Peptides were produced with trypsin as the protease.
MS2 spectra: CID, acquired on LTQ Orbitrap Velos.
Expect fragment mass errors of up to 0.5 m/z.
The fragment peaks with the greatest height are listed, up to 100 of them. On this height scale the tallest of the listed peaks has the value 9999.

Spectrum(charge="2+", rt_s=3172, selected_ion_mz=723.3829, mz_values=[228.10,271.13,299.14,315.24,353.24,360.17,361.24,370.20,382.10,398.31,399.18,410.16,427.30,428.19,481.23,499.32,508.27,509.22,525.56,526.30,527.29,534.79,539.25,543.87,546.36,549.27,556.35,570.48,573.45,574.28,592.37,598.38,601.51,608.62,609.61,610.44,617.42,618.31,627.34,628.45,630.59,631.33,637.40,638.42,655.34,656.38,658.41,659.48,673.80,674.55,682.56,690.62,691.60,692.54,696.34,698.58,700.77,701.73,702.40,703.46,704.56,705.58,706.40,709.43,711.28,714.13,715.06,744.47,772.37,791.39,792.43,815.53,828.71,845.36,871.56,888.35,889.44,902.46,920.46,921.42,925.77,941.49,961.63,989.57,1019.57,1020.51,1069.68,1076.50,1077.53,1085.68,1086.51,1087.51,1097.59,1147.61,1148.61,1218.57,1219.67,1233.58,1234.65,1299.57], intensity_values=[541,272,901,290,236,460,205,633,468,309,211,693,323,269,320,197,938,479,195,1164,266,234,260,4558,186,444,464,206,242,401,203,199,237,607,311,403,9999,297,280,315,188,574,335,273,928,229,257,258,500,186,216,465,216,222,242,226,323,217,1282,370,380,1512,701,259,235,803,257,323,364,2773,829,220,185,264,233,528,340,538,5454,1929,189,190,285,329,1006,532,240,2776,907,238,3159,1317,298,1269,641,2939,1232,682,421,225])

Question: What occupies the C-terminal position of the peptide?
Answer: Residue: lysine (K).

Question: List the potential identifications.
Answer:
#1 VQAAGVEAPDFTLK [99%]

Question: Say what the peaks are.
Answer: 228.10 [b2], 271.13 [a3], 299.14 [b3], 353.24 [b4-NH3], 361.24 [y3], 370.20 [b4], 410.16 [b5-NH3], 427.30 [b5], 508.27 [y4 or b6-H2O], 526.30 [b6], 527.29 [b6 iso1], 627.34 [a7], 637.40 [b7-H2O], 655.34 [b7], 656.38 [b7 iso1], 702.40 [y6-H2O], 703.46 [y6-H2O iso1], 709.43 [b8-NH3], 714.13 [precursor-H2O 2+], 791.39 [y7], 792.43 [y7 iso1], 902.46 [y8-H2O], 920.46 [y8], 1019.57 [y9], 1020.51 [y9 iso1], 1076.50 [y10], 1077.53 [y10 iso1], 1147.61 [y11], 1148.61 [y11 iso1], 1218.57 [y12], 1219.67 [y12 iso1], 1299.57 [b13]

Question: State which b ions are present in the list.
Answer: b2, b3, b4, b5, b6, b7 and b13.

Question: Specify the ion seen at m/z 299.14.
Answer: mz=299.14; ion=b3; description=the first 3 residues (VQA), charge 1+

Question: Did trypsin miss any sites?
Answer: None were missed.

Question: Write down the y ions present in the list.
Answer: y3, y7, y8, y9, y10, y11 and y12.